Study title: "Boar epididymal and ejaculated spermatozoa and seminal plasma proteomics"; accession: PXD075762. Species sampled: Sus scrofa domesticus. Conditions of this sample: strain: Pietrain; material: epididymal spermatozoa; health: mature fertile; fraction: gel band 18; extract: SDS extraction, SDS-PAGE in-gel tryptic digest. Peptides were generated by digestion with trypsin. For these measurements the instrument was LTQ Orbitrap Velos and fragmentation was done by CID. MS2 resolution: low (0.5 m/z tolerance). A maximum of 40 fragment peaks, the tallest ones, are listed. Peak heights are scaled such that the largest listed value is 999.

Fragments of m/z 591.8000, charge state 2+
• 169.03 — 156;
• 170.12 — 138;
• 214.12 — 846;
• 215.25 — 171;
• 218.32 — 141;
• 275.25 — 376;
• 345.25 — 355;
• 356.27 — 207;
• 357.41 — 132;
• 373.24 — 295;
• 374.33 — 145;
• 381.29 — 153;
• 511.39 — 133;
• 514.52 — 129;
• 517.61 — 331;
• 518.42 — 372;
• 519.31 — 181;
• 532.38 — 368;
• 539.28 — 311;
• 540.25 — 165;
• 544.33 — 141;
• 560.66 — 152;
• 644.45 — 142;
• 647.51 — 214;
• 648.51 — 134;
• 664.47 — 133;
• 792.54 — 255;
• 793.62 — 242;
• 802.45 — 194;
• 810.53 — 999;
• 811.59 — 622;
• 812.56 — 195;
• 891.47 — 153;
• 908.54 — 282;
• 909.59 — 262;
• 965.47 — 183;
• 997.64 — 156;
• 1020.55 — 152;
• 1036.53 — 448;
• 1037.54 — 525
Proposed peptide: WWYDKEKK
Probability: 0.99
Modifications: none; Monoisotopic mass: 1181.5869 Da; Mass error: -1.3 ppm; Share of listed intensity explained: 41%; Bond coverage: 5 of 7; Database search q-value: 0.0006; Stretches of unproven order: K5-E6
What each peak is:
• 169.03 — 156 [?];
• 170.12 — 138 [?];
• 214.12 — 846 [?];
• 215.25 — 171 [?];
• 218.32 — 141 [?];
• 275.25 — 376 [y2];
• 345.25 — 355 [a2];
• 356.27 — 207 [?];
• 357.41 — 132 [?];
• 373.24 — 295 [b2];
• 374.33 — 145 [?];
• 381.29 — 153 [?];
• 511.39 — 133 [?];
• 514.52 — 129 [?];
• 517.61 — 331 [?];
• 518.42 — 372 [?];
• 519.31 — 181 [?];
• 532.38 — 368 [y4];
• 539.28 — 311 [?];
• 540.25 — 165 [?];
• 544.33 — 141 [?];
• 560.66 — 152 [?];
• 644.45 — 142 [?];
• 647.51 — 214 [y5];
• 648.51 — 134 [?];
• 664.47 — 133 [?];
• 792.54 — 255 [y6-H2O];
• 793.62 — 242 [?];
• 802.45 — 194 [?];
• 810.53 — 999 [y6];
• 811.59 — 622 [y6 isotope];
• 812.56 — 195 [?];
• 891.47 — 153 [b6-NH3];
• 908.54 — 282 [b6];
• 909.59 — 262 [?];
• 965.47 — 183 [?];
• 997.64 — 156 [?];
• 1020.55 — 152 [?];
• 1036.53 — 448 [b7];
• 1037.54 — 525 [?]